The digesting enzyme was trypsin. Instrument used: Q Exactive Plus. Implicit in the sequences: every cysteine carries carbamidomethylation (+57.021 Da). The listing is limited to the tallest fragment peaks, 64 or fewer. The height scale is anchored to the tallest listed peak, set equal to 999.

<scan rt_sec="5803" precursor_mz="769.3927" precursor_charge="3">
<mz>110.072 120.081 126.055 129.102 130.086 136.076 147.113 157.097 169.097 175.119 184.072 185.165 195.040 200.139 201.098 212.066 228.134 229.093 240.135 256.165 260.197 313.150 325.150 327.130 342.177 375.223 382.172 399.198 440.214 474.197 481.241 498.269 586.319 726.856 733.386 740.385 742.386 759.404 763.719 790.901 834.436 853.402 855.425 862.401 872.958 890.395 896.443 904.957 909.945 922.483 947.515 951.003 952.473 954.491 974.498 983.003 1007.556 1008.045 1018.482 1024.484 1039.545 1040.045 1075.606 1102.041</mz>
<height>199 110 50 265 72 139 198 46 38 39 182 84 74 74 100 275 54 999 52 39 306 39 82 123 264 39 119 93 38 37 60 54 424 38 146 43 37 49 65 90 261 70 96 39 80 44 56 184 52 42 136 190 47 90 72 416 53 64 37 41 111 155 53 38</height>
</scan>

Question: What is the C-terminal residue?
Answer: Residue: lysine (K).

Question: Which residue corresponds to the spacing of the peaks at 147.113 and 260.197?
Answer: Measured gap 113.084 versus residue mass 113.084: a match to leucine or isoleucine (L/I).

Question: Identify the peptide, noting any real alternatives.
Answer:
* NNLGVVEKDM[Oxidation]DKLTFPNDLK (firm)

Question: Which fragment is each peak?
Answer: 229.09 b2; 586.32 y5; 983.00 y17²⁺; 260.20 y2; 212.07 b2-NH3; 129.10 y1-H2O; 342.18 b3; 834.44 y7; 147.11 y1; 951.00 y17-CH4SO²⁺; 904.96 y15²⁺; 1040.05 y18²⁺ iso1; 733.39 y6; 947.52 y8; 327.13 int. PND; 382.17 b4-NH3; 1039.55 y18²⁺; 120.08 imm(F); 201.10 a2; 855.43 y14²⁺; 399.20 b4; 954.49 y16²⁺; 790.90 y13²⁺; 325.15 b3-NH3; 872.96 y15-CH4SO²⁺; 200.14 int. NL-CO; 974.50 y17-NH3²⁺; 130.09 y1-NH3; 763.72 prec-NH3³⁺; 481.24 b5-NH3; 896.44 y15-NH3²⁺; 228.13 int. NL; 498.27 b5; 1075.61 y9; 952.47 b9-NH3; 157.10 int. GV; 375.22 y3; 256.17 int. GVV; 726.86 y12²⁺; 440.21 int. PNDL; 474.20 int. FPND